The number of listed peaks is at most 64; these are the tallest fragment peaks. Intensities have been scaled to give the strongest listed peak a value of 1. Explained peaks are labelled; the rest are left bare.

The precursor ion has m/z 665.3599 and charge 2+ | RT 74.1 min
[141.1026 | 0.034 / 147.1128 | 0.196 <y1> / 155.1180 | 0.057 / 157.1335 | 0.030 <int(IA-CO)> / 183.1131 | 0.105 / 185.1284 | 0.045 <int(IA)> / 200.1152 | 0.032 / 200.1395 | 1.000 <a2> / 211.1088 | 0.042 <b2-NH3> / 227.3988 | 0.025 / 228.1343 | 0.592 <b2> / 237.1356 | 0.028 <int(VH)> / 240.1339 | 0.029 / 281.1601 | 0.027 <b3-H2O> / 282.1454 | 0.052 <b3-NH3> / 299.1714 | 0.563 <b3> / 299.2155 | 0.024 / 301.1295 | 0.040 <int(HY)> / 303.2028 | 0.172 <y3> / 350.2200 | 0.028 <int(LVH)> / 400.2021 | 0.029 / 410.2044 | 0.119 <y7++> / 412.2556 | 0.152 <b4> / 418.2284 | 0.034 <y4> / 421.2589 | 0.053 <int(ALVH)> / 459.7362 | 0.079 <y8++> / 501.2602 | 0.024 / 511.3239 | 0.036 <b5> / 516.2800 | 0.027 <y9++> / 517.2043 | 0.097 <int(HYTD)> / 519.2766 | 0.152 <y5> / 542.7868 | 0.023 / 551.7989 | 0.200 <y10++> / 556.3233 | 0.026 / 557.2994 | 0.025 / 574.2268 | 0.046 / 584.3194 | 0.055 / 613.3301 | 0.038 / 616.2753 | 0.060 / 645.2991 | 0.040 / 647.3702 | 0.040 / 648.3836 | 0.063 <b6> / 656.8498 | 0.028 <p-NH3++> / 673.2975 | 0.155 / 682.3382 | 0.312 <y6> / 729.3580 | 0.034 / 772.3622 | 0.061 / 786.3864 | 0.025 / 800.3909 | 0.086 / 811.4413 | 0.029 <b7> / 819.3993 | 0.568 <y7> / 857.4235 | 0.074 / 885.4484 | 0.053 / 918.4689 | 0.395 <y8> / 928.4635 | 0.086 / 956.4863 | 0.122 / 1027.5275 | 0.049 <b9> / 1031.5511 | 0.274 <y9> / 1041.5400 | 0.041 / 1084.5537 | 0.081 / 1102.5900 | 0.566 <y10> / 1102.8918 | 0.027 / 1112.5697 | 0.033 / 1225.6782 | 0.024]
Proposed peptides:
1) NIALVHYTDGVK (almost certain)
Mods: none; Share of listed intensity explained: 79%; Bond coverage: 9 of 11; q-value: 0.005; Neutral mass: 1328.705 Da; Residues whose order the peaks leave open: N1-I2, G10-V11

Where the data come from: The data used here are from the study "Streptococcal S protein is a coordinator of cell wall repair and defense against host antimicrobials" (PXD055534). The biological material was derived from Streptococcus pneumoniae D39. Enzymatic digestion was performed using trypsin. Mass spectrometer: Orbitrap Exploris 480.